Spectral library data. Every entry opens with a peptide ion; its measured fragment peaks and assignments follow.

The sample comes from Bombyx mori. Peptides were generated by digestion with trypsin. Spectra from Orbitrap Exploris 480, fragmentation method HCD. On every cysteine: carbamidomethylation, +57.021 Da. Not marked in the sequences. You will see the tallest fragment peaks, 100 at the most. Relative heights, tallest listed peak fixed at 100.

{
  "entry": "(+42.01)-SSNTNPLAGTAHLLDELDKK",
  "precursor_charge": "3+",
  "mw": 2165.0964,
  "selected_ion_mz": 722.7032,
  "mz": [159.092, 169.134, 171.113, 173.128, 175.087, 175.119, 181.061, 183.150, 185.093, 185.165, 187.144, 196.145, 197.128, 198.088, 199.072, 201.124, 202.082, 211.144, 212.103, 214.156, 215.138, 216.098, 217.136, 226.118, 228.099, 230.115, 234.122, 243.109, 244.130, 254.151, 257.197, 267.110, 268.093, 272.161, 275.208, 282.183, 285.120, 288.203, 295.104, 303.131, 306.184, 313.114, 319.172, 325.188, 331.126, 357.253, 367.235, 382.138, 385.246, 414.161, 432.172, 445.256, 446.251, 474.254, 503.324, 551.299, 559.340, 608.319, 632.366, 648.350, 670.365, 670.885, 695.348, 705.354, 705.884, 713.365, 713.853, 747.390, 761.421, 762.424, 774.448, 801.948, 804.391, 810.953, 841.423, 842.428, 850.466, 860.474, 867.975, 947.495, 965.501, 973.560, 1003.523, 1060.585, 1065.526, 1071.519, 1102.603, 1110.622, 1112.581, 1118.581, 1136.570, 1181.647, 1182.623, 1202.544, 1203.557, 1230.682, 1339.725, 1346.701, 1347.686, 1410.770],
  "i": [19, 14, 7, 10, 7, 33, 9, 27, 7, 17, 29, 13, 15, 13, 20, 10, 21, 21, 8, 15, 20, 14, 7, 13, 10, 6, 9, 7, 10, 6, 7, 7, 7, 37, 42, 10, 13, 26, 9, 6, 9, 17, 9, 7, 10, 22, 8, 7, 17, 16, 14, 9, 7, 9, 7, 9, 7, 10, 14, 9, 12, 9, 7, 8, 24, 9, 9, 11, 9, 13, 6, 11, 7, 73, 7, 7, 10, 23, 10, 100, 7, 18, 14, 29, 8, 10, 8, 15, 16, 7, 10, 9, 7, 11, 12, 18, 15, 17, 10, 12],
  "assignment": ["", "", "", "", "", "", "", "", "", "", "", "", "", "", "b2-H2O", "", "", "", "internal AGT-H2O", "", "", "", "", "", "", "internal AGT", "", "", "", "", "y2-H2O", "", "", "", "y2", "internal PLA", "", "", "", "a3", "", "b3-H2O", "", "internal NPL", "b3", "", "", "", "", "b4-H2O", "b4", "", "", "", "y4", "", "", "", "y5", "", "y12^2", "", "", "", "y13^2", "", "", "y6", "", "y14^2", "", "y15-H2O^2", "", "y15^2", "", "", "", "y7", "y16^2", "", "", "y8", "", "", "", "", "", "y9", "", "", "", "y10", "", "", "", "", "y12", "", "", "y13"]
}
Chance of being right: 0.99

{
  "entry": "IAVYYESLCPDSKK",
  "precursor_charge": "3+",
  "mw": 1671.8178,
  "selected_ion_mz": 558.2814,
  "mz": [155.081, 157.098, 157.134, 159.092, 162.092, 169.134, 171.113, 173.129, 175.088, 175.119, 185.093, 185.129, 187.144, 197.128, 199.108, 199.181, 200.140, 201.123, 209.104, 211.145, 213.088, 215.140, 216.135, 227.176, 228.135, 229.155, 235.144, 239.140, 242.150, 251.152, 260.111, 260.198, 261.157, 263.139, 265.118, 275.207, 284.198, 293.114, 294.182, 299.139, 299.174, 300.112, 322.188, 327.135, 334.177, 353.697, 362.135, 362.240, 365.220, 380.145, 390.699, 410.205, 428.215, 445.729, 446.224, 447.235, 450.251, 452.250, 456.171, 465.247, 477.272, 509.274, 527.232, 549.257, 556.316, 574.321, 578.334, 579.292, 588.240, 590.337, 596.304, 613.793, 636.314, 683.338, 689.375, 690.370, 695.322, 706.398, 716.345, 717.334, 734.351, 753.394, 773.398, 780.389, 819.410, 837.413, 847.436, 857.355, 874.457, 890.449, 892.459, 934.468, 966.457, 1019.508, 1045.499, 1063.511, 1207.617, 1208.583, 1226.574, 1389.639],
  "i": [8, 18, 82, 12, 13, 9, 18, 11, 10, 21, 10, 92, 8, 8, 13, 27, 10, 14, 34, 27, 9, 8, 20, 15, 18, 48, 49, 13, 8, 12, 8, 10, 10, 28, 18, 9, 14, 22, 30, 61, 11, 8, 28, 25, 14, 8, 9, 30, 13, 9, 24, 10, 28, 20, 8, 16, 12, 9, 9, 34, 8, 22, 8, 16, 8, 100, 22, 11, 10, 10, 42, 12, 10, 64, 11, 12, 15, 14, 14, 12, 54, 22, 12, 39, 9, 30, 24, 13, 9, 27, 18, 65, 15, 8, 15, 59, 8, 10, 43, 16],
  "assignment": ["", "", "a2", "", "", "", "", "", "", "", "", "b2", "", "", "", "", "", "", "", "", "", "", "", "", "", "", "", "y4^2", "", "", "", "", "", "", "", "y2", "b3", "", "", "", "", "", "", "", "internal AVY", "", "internal YES-H2O", "y3", "", "internal YES", "", "", "internal PDSK", "", "", "", "", "", "", "", "y4", "", "", "", "y5-H2O", "y5", "", "", "", "", "", "y10^2", "", "", "", "", "y11^2", "", "y6-H2O", "", "y6", "", "", "", "", "", "y7", "", "", "", "", "y8", "", "", "y9-H2O", "y9", "", "", "y10", "y11"]
}
Chance of being right: 0.99

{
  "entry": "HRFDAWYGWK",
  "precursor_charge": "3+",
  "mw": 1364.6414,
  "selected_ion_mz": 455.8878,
  "mz": [143.118, 147.113, 155.119, 157.135, 158.093, 159.092, 165.102, 167.081, 169.134, 170.061, 170.092, 173.129, 175.119, 183.113, 185.165, 186.125, 187.087, 187.107, 197.128, 199.108, 199.181, 200.115, 200.140, 201.123, 204.134, 207.121, 212.103, 213.160, 216.114, 221.092, 226.158, 227.103, 228.136, 229.119, 233.169, 244.107, 244.166, 246.181, 249.125, 259.105, 263.103, 272.172, 276.169, 277.141, 278.149, 278.635, 283.144, 283.180, 284.155, 292.140, 294.182, 303.206, 311.172, 333.192, 342.202, 344.200, 357.703, 360.224, 374.128, 374.178, 375.236, 390.213, 392.144, 393.195, 393.698, 407.183, 407.697, 413.231, 419.204, 470.250, 489.197, 517.742, 550.277, 553.280, 556.266, 560.274, 564.277, 567.302, 576.834, 588.271, 617.339, 627.296, 628.304, 634.346, 655.319, 666.369, 684.443, 781.392, 785.385, 786.392, 813.388, 814.387, 928.467, 939.526, 996.529, 1006.466, 1033.464, 1034.475, 1035.463, 1057.507],
  "i": [2, 49, 3, 3, 2, 100, 2, 3, 2, 7, 3, 3, 12, 4, 35, 3, 5, 3, 2, 25, 2, 3, 18, 3, 4, 4, 12, 9, 3, 2, 2, 24, 3, 3, 2, 4, 14, 5, 3, 3, 5, 13, 6, 4, 2, 20, 25, 3, 13, 3, 17, 3, 7, 6, 3, 3, 4, 3, 2, 3, 2, 9, 3, 6, 11, 2, 4, 3, 3, 11, 18, 3, 5, 8, 14, 4, 4, 47, 6, 2, 3, 12, 14, 7, 3, 15, 4, 7, 3, 5, 9, 12, 13, 2, 3, 4, 3, 7, 2, 7],
  "assignment": ["", "y1", "", "", "", "imm. W", "", "", "", "", "", "", "", "", "", "", "", "", "", "", "", "", "", "", "", "", "", "", "", "", "", "", "", "", "", "", "", "", "", "", "", "", "", "y4^2", "", "b4^2", "", "", "", "", "", "", "", "y2", "", "", "", "", "", "", "", "y3", "", "", "", "", "", "", "internal RFD", "", "", "", "", "y4", "b4", "", "", "", "", "", "", "b5", "", "", "", "", "", "", "a6", "", "b6", "", "", "", "", "", "b8", "", "", ""]
}
Chance of being right: 0.99